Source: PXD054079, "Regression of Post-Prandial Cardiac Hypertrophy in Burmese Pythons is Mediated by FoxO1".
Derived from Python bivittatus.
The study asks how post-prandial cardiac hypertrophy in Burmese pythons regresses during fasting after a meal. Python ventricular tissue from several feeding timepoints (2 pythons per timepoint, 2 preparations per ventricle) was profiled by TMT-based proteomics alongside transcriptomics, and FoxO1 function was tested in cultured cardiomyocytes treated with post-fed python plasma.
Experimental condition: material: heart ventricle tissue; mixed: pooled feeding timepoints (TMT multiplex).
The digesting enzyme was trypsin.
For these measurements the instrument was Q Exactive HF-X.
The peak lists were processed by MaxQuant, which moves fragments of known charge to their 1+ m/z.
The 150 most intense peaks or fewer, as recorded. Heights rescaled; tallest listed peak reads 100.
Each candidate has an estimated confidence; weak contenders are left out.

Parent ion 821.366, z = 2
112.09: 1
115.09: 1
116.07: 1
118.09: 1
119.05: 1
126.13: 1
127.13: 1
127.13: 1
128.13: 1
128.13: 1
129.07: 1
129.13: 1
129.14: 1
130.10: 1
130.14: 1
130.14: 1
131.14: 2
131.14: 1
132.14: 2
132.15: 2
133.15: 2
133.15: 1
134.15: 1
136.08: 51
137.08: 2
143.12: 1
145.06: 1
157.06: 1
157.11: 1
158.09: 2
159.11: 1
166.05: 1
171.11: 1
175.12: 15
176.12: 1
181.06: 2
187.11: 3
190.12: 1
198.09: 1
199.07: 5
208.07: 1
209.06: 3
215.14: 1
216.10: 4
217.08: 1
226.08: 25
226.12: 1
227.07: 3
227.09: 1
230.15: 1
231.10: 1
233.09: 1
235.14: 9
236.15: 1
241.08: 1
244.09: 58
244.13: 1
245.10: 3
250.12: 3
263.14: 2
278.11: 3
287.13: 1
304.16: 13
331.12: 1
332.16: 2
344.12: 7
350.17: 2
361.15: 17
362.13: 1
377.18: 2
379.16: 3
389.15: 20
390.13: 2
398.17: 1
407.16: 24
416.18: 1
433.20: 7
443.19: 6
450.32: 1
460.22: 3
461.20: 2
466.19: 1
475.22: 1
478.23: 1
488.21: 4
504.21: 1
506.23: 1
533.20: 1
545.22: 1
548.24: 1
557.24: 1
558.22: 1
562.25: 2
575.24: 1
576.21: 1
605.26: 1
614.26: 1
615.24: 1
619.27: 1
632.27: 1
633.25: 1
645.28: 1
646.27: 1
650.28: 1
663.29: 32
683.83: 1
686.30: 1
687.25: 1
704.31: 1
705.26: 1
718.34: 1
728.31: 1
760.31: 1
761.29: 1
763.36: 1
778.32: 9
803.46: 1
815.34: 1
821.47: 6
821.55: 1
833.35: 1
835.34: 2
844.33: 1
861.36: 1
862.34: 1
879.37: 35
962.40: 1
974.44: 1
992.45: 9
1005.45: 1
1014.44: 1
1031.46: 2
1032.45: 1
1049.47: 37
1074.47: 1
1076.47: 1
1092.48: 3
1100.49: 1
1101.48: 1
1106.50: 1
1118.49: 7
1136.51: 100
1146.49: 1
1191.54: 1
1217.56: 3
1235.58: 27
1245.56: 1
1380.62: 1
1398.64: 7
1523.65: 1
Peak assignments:
m/z 175.12: y1
m/z 304.16: y2
m/z 433.20: y3
m/z 562.25: y4
m/z 663.29: y5
m/z 778.32: y6
m/z 879.37: y7
m/z 992.45: y8
m/z 1049.47: y9
m/z 1136.51: y10
m/z 1235.58: y11
m/z 1398.64: y12
m/z 244.09: b2
m/z 407.16: b3
m/z 506.23: b4
m/z 650.28: b6
m/z 763.36: b7
m/z 157.11: y1-H2O
m/z 158.09: y1-NH3
m/z 287.13: y2-NH3
m/z 416.18: y3-NH3
m/z 545.22: y4-NH3
m/z 645.28: y5-H2O
m/z 646.27: y5-NH3
m/z 760.31: y6-H2O
m/z 761.29: y6-NH3
m/z 861.36: y7-H2O
m/z 862.34: y7-NH3
m/z 974.44: y8-H2O
m/z 1031.46: y9-H2O
m/z 1032.45: y9-NH3
m/z 1118.49: y10-H2O
m/z 1217.56: y11-H2O
m/z 1380.62: y12-H2O
m/z 226.08: b2-H2O
m/z 227.07: b2-NH3
m/z 389.15: b3-H2O
m/z 390.13: b3-NH3
m/z 488.21: b4-H2O
m/z 575.24: b5-H2O
m/z 632.27: b6-H2O
m/z 633.25: b6-NH3
m/z 216.10: a2
m/z 379.16: a3
m/z 478.23: a4
m/z 143.12: internal GI-CO
m/z 145.06: internal SG
m/z 159.11: internal VS-CO
m/z 171.11: internal GI
m/z 187.11: internal VS
m/z 199.07: internal TD-H2O
m/z 215.14: internal IT
m/z 217.08: internal TD
m/z 226.12: internal VSG-H2O
m/z 231.10: internal TE
m/z 235.14: internal YV-CO
m/z 244.13: internal VSG
m/z 250.12: internal NY-CO
m/z 263.14: internal YV
m/z 278.11: internal NY
m/z 332.16: internal YVS-H2O
m/z 350.17: internal YVS
m/z 377.18: internal NYV
m/z 112.09: imm(R-NH3)
m/z 136.08: imm(Y)
m/z 126.13: reporter ion
m/z 127.13: reporter ion
m/z 127.13: reporter ion
m/z 128.13: reporter ion
m/z 128.13: reporter ion
m/z 129.13: reporter ion
m/z 129.14: reporter ion
m/z 130.14: reporter ion
m/z 130.14: reporter ion
m/z 131.14: reporter ion
m/z 131.14: reporter ion
m/z 132.14: reporter ion
m/z 132.15: reporter ion
m/z 133.15: reporter ion
m/z 133.15: reporter ion
m/z 134.15: reporter ion
m/z 137.08: imm(Y) 13C
m/z 176.12: y1 13C
m/z 227.09: b2-H2O 13C
m/z 236.15: internal YV-CO 13C
m/z 245.10: b2 13C
Rank 1: ENYVSGITDTEEER [0.99]
Modifications: none
Calculated monoisotopic mass: 1640.7166 Da
Share of listed intensity explained: 87%
Backbone bonds with an ion: 12 of 13
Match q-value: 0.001
Protein match: Myomesin-1-like (LOC103061972, A0A9F2QWU4)
Residues: 172-185
Order not fixed by the main ion series: E1-N2